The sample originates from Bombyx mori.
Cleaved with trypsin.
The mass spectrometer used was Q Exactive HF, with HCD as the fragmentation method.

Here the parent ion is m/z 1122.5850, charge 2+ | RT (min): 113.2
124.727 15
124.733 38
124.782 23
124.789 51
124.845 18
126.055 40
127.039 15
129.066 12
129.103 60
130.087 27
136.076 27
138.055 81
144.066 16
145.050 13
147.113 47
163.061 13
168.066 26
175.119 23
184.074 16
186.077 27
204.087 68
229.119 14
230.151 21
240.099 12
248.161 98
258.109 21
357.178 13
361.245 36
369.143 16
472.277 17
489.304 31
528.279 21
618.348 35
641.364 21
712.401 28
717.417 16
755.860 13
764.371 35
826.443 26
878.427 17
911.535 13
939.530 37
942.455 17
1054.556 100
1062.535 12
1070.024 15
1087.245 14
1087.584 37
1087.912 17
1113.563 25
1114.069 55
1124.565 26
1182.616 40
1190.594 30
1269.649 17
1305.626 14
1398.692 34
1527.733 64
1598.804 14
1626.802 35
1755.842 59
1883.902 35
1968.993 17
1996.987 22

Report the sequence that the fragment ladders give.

Converting the precursor at m/z 1122.5850 (2+) to neutral mass gives 2243.155 Da.

The y-ion series, read from the C-terminus, with a start of 19.018 (water plus a proton):
y1 147.113: +128.095 = K
y2 248.161: +101.048 = T
y3 361.245: +113.084 = L/I
y4 489.304: +128.059 = Q
y5 618.348: +129.044 = E
y6 717.417: +99.069 = V
y? 1062.535: +345.118 = a gap of unknown composition
y? 1190.594: +128.059 = Q
y? 1305.626: +115.032 = D
The whole peptide (MH+) lies 938.54 above the last y ion, matching a gap of unknown composition

b-ion series, N-terminus onward, starting at 1.007 (a proton):
b? 528.279: +527.272 = a gap of unknown composition
b? 641.364: +113.085 = L/I
b? 712.401: +71.037 = A
b? 826.443: +114.042 = N
b? 939.530: +113.087 = L/I
b? 1054.556: +115.026 = D
b? 1182.616: +128.060 = Q
b? 1269.649: +87.033 = S
b? 1398.692: +129.043 = E
b? 1527.733: +129.041 = E
b? 1626.802: +99.069 = V
b? 1755.842: +129.040 = E
b? 1883.902: +128.060 = Q
b? 1996.987: +113.085 = L/I
What remains between the final b ion and the whole peptide (MH+, less water)? 229.17 = a gap of unknown composition

What the steps support is (527.272 Da)LANLDQSEEVEQLTK; they leave the rest open. L stands for leucine or isoleucine, which have the same mass.

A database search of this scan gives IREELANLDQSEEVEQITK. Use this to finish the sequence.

527.272 Da is IREE, whose residues add up to 527.270.
Peptide mass: 2243.128 Da (calculated).

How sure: high, 99%
Ions assigned: 129.103 is y1-H2O | 130.087 is y1-NH3 | 147.113 is y1 | 229.119 is internal LD | 230.151 is y2-H2O | 240.099 is internal EQ-H2O | 248.161 is y2 | 258.109 is internal EQ | 357.178 is internal LDQ | 361.245 is y3 | 472.277 is y4-NH3 | 489.304 is y4 | 528.279 is b4 | 618.348 is y5 | 641.364 is b5 | 712.401 is b6 | 717.417 is y6 | 755.860 is b13-NH3++ | 764.371 is b13++ | 826.443 is b7 | 878.427 is b15++ | 911.535 is a8 | 939.530 is b8 | 942.455 is b16++ | 1054.556 is b9 | 1062.535 is y9 | 1113.563 is precursor-H2O++ | 1114.069 is precursor-NH3++ | 1182.616 is b10 | 1190.594 is y10 | 1269.649 is b11 | 1305.626 is y11 | 1398.692 is b12 | 1527.733 is b13 | 1598.804 is a14 | 1626.802 is b14 | 1755.842 is b15 | 1883.902 is b16 | 1968.993 is a17 | 1996.987 is b17